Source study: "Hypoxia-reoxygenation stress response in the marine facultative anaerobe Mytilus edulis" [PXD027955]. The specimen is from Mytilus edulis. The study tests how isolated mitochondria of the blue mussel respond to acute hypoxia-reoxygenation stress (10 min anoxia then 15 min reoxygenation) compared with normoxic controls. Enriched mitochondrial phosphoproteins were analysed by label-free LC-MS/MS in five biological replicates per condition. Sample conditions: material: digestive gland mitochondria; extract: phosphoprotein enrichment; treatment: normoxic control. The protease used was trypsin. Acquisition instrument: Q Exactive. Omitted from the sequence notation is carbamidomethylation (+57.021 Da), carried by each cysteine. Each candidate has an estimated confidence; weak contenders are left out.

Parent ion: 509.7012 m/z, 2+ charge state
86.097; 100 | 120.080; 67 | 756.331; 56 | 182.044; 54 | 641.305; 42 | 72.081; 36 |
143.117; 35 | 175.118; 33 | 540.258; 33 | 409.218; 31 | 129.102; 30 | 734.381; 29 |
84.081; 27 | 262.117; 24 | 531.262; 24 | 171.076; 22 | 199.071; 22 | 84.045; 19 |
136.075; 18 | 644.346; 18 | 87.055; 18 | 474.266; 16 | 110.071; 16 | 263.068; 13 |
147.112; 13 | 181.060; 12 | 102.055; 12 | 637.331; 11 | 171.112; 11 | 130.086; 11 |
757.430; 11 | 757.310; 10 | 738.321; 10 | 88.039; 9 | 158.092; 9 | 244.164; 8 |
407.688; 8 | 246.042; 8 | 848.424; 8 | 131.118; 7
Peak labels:
175.118,y1
409.218,y3
540.258,y4
641.305,y5
756.331,y6
263.068,b2
158.092,y1-NH3
262.117,y4-NH3 2+
738.321,y6-H2O
199.071,b2-CH4SO
88.039,a1
120.080,imm(F)
Candidate sequences:
1) DM[+15.9949]DTMSFR (99%)
Modifications: oxidation on M2 | Molecular formula: C40H63N11O16S2 | Monoisotopic mass: 1017.3896 Da | Error: -1.7 ppm | Matched intensity: 37% | Observed mass: 1017.388 Da